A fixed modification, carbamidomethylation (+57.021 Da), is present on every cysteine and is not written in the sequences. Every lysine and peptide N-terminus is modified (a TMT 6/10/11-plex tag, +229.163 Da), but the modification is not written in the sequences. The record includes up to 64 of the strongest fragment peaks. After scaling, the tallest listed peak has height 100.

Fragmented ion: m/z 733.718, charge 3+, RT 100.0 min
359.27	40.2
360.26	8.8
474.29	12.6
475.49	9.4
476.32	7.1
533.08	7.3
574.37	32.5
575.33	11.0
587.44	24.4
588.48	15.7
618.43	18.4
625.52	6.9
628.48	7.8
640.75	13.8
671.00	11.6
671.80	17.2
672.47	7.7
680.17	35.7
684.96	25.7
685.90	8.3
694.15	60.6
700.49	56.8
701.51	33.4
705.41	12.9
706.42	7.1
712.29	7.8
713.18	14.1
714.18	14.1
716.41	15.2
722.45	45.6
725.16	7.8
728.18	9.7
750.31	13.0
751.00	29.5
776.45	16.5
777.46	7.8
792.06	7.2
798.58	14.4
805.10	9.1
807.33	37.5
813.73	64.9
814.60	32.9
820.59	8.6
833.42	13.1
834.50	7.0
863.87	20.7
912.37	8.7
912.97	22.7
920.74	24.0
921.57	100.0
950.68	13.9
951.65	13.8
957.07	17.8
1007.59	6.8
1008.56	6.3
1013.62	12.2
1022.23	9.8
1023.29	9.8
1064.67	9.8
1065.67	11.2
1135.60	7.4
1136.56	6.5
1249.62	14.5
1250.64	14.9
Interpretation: QTDMAGSSQNHLLLDALR
P(correct): 99%
Modifications: only the fixed ones
Chemical formula: C89[13C]4H156N27[15N]O31S
Share of listed intensity explained: 56%
Bond coverage: 14 of 17
Order not shown by the fragments: T2-D3, A16-R18
Peak assignments:
y_3	359.27
y_3 13C	360.26
y_4	474.29
y_9^2	533.08
b_3	574.37
b_3 13C	575.33
y_5	587.44
b_10^2	625.52
y_11^2	640.75
b_11-H2O^2	684.96
b_11^2	694.15
y_6	700.49
y_6 13C	701.51
b_4	705.41
b_4 13C	706.42
b_12^2	750.31
b_5	776.45
b_5 13C	777.46
b_13^2	807.33
y_15^2 or y_7	813.73
b_6	833.42
b_6 13C	834.50
y_17^2	921.57
y_8	950.68
b_8	1007.59
y_9	1064.67
b_9	1135.60
b_9 13C	1136.56
b_10	1249.62

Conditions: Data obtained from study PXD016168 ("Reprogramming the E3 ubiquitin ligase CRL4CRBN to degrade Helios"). The sample was taken from Homo sapiens. Conditions of this sample: run type: fraction series; strain: Jurkat; material: cells; health: T-cell acute lymphoblastic leukemia cell line; time: 4 hours; tmt channels: vehicle (DMSO) x3, ALV1 1 µM, ALV2 1 µM; fraction: 10. Enzyme used for proteolysis: trypsin. Instrument: Orbitrap Fusion Lumos (fragmentation by CID). Fragments were measured at unit resolution, so match them within 0.5 m/z.